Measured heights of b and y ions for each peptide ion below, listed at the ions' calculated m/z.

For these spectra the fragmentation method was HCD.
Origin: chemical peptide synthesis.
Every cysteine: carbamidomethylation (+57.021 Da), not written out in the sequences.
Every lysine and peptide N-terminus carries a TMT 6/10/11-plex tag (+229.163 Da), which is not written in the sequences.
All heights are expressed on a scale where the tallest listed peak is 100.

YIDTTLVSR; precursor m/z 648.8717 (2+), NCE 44
(175.12 98) "y(1)"
(262.15 27) "y(2)"
(361.22 15) "y(3)"
(393.23 63) "b(1)"
(474.30 11) "y(4)"
(506.32 40) "b(2)"
(575.35 12) "y(5)"
(621.34 100) "b(3)"
(676.40 92) "y(6)"
(722.39 48) "b(4)"
(791.43 15) "y(7)"
(823.44 55) "b(5)"
(904.51 15) "y(8)"
(936.52 16) "b(6)"

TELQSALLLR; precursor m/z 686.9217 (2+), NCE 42
(175.12 100) "y(1)"
(288.20 12) "y(2)"
(331.22 22) "b(1)"
(401.29 7) "y(3)"
(457.30 2) "y(8)²⁺"
(460.26 53) "b(2)"
(514.37 6) "y(4)"
(573.34 38) "b(3)"
(585.41 9) "y(5)"
(672.44 13) "y(6)"
(701.40 34) "b(4)"
(788.44 48) "b(5)"
(800.50 12) "y(7)"
(859.47 72) "b(6)"
(913.58 26) "y(8)"
(972.56 38) "b(7)"
(1042.63 13) "y(9)"
(1085.64 8) "b(8)"

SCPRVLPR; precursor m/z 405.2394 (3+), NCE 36
(175.12 100) "y(1)"
(272.17 33) "y(2)"
(317.20 13) "b(1)"
(365.70 31) "b(4)²⁺"
(369.24 10) "y(6)²⁺"
(385.26 21) "y(3)"
(415.23 14) "b(5)²⁺"
(471.77 21) "b(6)²⁺"
(477.23 32) "b(2)"
(484.32 27) "y(4)"

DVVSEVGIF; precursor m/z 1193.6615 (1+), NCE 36
(345.20 81) "b(1)"
(444.27 87) "b(2)"
(543.33 61) "b(3)"
(630.37 52) "b(4)"
(759.41 100) "b(5)"
(858.48 29) "b(6)"
(915.50 48) "b(7)"
(1028.58 6) "b(8)"

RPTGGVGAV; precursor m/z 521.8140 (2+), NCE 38
(118.09 44) "y(1)"
(189.12 27) "y(2)"
(246.14 9) "y(3)"
(321.20 4) "b(4)²⁺"
(349.71 19) "b(5)²⁺"
(386.27 16) "b(1)"
(399.25 17) "b(6)²⁺"
(427.76 100) "b(7)²⁺"
(463.27 72) "b(8)²⁺"
(641.39 2) "b(4)"
(657.36 7) "y(8)"
(698.41 11) "b(5)"
(797.48 11) "b(6)"
(854.50 24) "b(7)"
(925.54 11) "b(8)"

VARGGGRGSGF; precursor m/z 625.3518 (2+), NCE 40
(166.09 45) "y(1)"
(223.11 35) "y(2)"
(329.24 65) "b(1)"
(400.28 31) "b(2)"
(442.27 56) "b(7)²⁺"
(461.24 19) "y(10)²⁺"
(470.79 12) "b(8)²⁺"
(542.81 100) "b(10)²⁺"
(556.38 26) "b(3)"
(637.31 21) "y(7)"
(694.33 71) "y(8)"
(727.44 17) "b(6)"
(921.46 11) "y(10)"

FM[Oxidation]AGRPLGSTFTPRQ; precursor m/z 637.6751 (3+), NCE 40
(147.08 40) "y(1)"
(303.18 4) "y(2)"
(377.24 63) "b(1)"
(400.23 77) "y(3)"
(404.72 22) "b(5)²⁺"
(501.28 24) "y(4)"
(524.27 19) "b(2)"
(538.30 3) "b(8)²⁺"
(552.30 13) "y(10)²⁺"
(581.82 3) "b(9)²⁺"
(595.31 23) "b(3)"
(630.35 23) "y(11)²⁺"
(632.34 18) "b(10)²⁺"
(648.35 41) "y(5)"
(652.33 13) "b(4)"
(658.86 20) "y(12)²⁺"
(694.38 52) "y(13)²⁺"
(705.87 12) "b(11)²⁺"
(749.39 33) "y(6)"
(756.40 7) "b(12)²⁺"
(836.43 28) "y(7)"
(893.45 68) "y(8)"
(1006.53 18) "y(9)"
(1103.58 100) "y(10)"
(1162.62 3) "b(9)"
(1263.67 7) "b(10)"

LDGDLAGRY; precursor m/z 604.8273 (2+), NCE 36
(182.08 6) "y(1)"
(338.18 3) "y(2)"
(343.25 10) "b(1)"
(395.20 3) "y(3)"
(458.28 32) "b(2)"
(466.24 5) "y(4)"
(514.29 10) "b(8)²⁺"
(515.30 5) "b(3)"
(579.32 56) "y(5)"
(630.33 100) "b(4)"
(743.41 36) "b(5)"
(751.37 46) "y(7)"
(814.45 22) "b(6)"
(866.40 18) "y(8)"
(871.47 14) "b(7)"

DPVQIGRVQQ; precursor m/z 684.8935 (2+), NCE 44
(147.08 8) "y(1)"
(275.14 5) "y(2)"
(345.20 100) "b(1)"
(374.20 1) "y(3)"
(442.25 16) "b(2)"
(498.30 5) "b(7)²⁺"
(530.30 1) "y(4)"
(541.32 19) "b(3)"
(587.33 5) "y(5)"
(669.38 21) "b(4)"
(700.41 5) "y(6)"
(782.46 3) "b(5)"
(828.47 3) "y(7)"
(839.48 2) "b(6)"
(927.54 2) "y(8)"
(1024.59 33) "y(9)"

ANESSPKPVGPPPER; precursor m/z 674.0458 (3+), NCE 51
(175.12 100) "y(1)"
(298.16 2) "y(5)²⁺"
(301.21 52) "b(1)"
(304.16 4) "y(2)"
(401.21 15) "y(3)"
(415.25 53) "b(2)"
(498.27 27) "y(4)"
(544.29 68) "b(3)"
(586.84 55) "b(7)²⁺"
(595.32 34) "y(5)"
(631.32 50) "b(4)"
(651.89 2) "y(10)²⁺"
(652.34 32) "y(6)"
(684.90 4) "b(9)²⁺"
(713.41 6) "b(10)²⁺"
(718.36 41) "b(5)"
(751.41 7) "y(7)"
(815.41 3) "b(6)"
(848.46 37) "y(8)"
(1302.77 2) "y(10)"

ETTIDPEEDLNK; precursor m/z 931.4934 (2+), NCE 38
(359.21 39) "b(1)"
(376.28 28) "y(1)"
(460.26 22) "b(2)"
(490.32 21) "y(2)"
(561.31 37) "b(3)"
(603.40 34) "y(3)"
(674.39 16) "b(4)"
(718.43 12) "y(4)"
(789.42 100) "b(5)"
(847.47 9) "y(5)"
(976.51 4) "y(6)"
(1015.51 3) "b(7)"
(1073.57 59) "y(7)"
(1144.56 2) "b(8)"
(1188.59 6) "y(8)"
(1259.58 6) "b(9)"
(1301.68 3) "y(9)"
(1402.73 2) "y(10)"
(1486.71 1) "b(11)"
(1503.77 1) "y(11)"

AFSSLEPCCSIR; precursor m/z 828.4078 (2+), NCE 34
(175.12 60) "y(1)"
(288.20 12) "y(2)"
(301.21 69) "b(1)"
(375.24 11) "y(3)"
(448.28 29) "b(2)"
(535.31 26) "b(3)"
(622.34 52) "b(4)"
(695.30 3) "y(5)"
(735.42 35) "b(5)"
(792.35 100) "y(6)"
(864.47 82) "b(6)"
(921.39 11) "y(7)"
(1034.48 7) "y(8)"
(1121.51 12) "y(9)"
(1208.54 18) "y(10)"
(1355.61 21) "y(11)"

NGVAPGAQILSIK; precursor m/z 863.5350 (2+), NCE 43
(344.21 30) "b(1)"
(376.28 63) "y(1)"
(401.23 81) "b(2)"
(489.36 23) "y(2)"
(500.30 100) "b(3)"
(571.34 60) "b(4)"
(576.39 44) "y(3)"
(689.48 26) "y(4)"
(725.41 9) "b(6)"
(796.45 8) "b(7)"
(802.56 15) "y(5)"
(924.51 25) "b(8)"
(1001.66 6) "y(7)"
(1037.59 7) "b(9)"
(1058.68 7) "y(8)"
(1155.73 17) "y(9)"

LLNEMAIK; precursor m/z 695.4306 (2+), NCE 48
(343.25 100) "b(1)"
(376.28 54) "y(1)"
(456.34 25) "b(2)"
(489.36 16) "y(2)"
(560.40 12) "y(3)"
(570.38 22) "b(3)"
(691.44 5) "y(4)"
(699.42 29) "b(4)"
(820.48 2) "y(5)"
(830.46 14) "b(5)"
(901.50 5) "b(6)"
(934.52 2) "y(6)"